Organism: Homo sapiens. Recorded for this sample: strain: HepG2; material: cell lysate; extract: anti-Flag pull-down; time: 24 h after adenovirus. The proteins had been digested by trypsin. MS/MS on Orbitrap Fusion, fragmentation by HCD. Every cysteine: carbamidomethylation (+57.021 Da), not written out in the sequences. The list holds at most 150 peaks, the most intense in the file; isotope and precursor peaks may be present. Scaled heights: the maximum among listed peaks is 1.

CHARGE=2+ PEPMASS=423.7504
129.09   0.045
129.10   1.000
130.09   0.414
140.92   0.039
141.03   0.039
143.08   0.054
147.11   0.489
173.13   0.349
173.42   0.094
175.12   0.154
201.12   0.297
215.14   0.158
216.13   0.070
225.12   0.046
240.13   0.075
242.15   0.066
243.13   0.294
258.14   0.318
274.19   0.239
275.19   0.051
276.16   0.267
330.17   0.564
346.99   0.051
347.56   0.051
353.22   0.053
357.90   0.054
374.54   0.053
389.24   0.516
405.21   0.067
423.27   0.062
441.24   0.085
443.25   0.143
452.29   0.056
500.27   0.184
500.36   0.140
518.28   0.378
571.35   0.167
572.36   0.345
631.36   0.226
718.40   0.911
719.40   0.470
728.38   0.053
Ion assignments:
y1 +K 147.11
y2 +E 276.16
y3 +L 389.24
y4 +E 518.28
y5 +I 631.36
y6 +S 718.40
b2 +KS 216.13
b5 +IEL 571.35
y1-H2O 129.10
y1-NH3 130.09
y2-H2O 258.14
y4-H2O 500.27
b4-NH3 441.24
SI-CO internal 173.13
SI internal 201.12
IE-CO internal 215.14
IE-H2O internal 225.12
IE internal 243.13
SIE internal 330.17
SIEL internal 443.25
Top candidate: KSIELEK (confidence 0.99)
Formula: C37H67N9O13; Explained intensity: 75%; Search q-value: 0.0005; Protein: Gem-associated protein 5 (GEMIN5, Q8TEQ6); Species: Homo sapiens; Order taken from the database: none